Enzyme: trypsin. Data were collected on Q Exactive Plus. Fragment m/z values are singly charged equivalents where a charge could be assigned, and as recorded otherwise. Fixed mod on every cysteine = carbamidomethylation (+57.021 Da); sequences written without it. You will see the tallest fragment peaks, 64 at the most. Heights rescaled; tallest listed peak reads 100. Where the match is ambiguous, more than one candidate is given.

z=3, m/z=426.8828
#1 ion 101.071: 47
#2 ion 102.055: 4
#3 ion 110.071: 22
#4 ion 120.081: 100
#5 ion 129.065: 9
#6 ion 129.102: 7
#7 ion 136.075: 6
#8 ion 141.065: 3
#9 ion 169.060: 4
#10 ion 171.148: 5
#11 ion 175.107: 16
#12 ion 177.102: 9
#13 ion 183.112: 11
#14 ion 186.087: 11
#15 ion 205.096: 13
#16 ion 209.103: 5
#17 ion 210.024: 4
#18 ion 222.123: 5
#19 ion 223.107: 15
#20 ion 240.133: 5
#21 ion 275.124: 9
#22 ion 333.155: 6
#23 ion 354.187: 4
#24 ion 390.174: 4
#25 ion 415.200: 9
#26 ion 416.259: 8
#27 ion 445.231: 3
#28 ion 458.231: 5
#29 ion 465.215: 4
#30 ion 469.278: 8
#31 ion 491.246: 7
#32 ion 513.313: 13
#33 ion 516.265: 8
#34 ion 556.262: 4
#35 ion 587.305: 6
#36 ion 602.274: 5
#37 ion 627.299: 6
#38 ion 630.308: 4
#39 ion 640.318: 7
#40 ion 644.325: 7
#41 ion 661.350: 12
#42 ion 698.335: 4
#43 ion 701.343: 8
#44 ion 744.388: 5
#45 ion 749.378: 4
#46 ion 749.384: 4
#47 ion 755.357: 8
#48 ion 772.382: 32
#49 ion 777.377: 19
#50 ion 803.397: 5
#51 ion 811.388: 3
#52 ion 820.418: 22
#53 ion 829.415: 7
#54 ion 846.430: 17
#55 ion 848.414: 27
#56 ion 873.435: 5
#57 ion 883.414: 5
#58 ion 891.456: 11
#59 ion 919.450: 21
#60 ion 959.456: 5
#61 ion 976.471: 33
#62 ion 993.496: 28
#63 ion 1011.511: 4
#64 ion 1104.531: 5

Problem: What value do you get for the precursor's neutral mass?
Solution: The value is 1277.627 Da, the product of (m/z − 1.00728) and 3.

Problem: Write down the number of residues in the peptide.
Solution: Its length is 13 residues.

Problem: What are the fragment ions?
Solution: imm. Q at 101.071, imm. H at 110.071, imm. F at 120.081, int AG at 129.065, y_2 at 175.107, a_2 at 177.102, int GQ at 186.087, b_2 at 205.096, int HA at 209.103, int HH at 275.124, b_3 at 333.155, b_4 at 390.174, y_9²⁺ at 445.231, b_6 at 640.318, a_7 at 749.384, b_7 at 777.377, a_8 at 820.418, b_8 at 848.414, a_9 at 891.456, b_9 at 919.450, b_10 at 976.471, b_11 at 1104.531

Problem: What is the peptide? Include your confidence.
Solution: FGQGIHHAAGQVG [0.99]

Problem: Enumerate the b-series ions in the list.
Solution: b2, b3, b4, b6, b7, b8, b9, b10 and b11.